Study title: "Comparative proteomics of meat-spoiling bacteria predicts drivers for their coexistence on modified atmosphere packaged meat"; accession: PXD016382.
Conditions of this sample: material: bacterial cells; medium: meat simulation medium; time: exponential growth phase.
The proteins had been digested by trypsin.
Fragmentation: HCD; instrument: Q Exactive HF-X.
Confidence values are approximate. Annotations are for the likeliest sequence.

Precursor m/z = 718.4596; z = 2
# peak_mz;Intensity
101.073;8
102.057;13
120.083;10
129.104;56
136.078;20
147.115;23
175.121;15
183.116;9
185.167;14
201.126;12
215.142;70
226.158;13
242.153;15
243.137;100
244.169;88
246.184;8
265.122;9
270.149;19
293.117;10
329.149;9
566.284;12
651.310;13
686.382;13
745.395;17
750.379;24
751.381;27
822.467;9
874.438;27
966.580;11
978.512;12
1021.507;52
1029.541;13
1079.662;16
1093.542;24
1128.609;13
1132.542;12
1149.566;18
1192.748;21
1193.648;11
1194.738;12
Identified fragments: {"102.057": "immonium E", "129.104": "y1-H2O", "147.115": "y1", "226.158": "y2-H2O", "244.169": "y2", "966.580": "b10", "1079.662": "b11", "1192.748": "b12", "1194.738": "y12"}
Possible peptides:
* KISAGPGEIILIPK: strong, 90%
Precursor error: +16.5 ppm
Bond coverage: 5 of 13
Protein's organism: Carnobacterium maltaromaticum
Observed mass: 1434.905 Da
Stretches of unproven order: K1-I2, S3-I10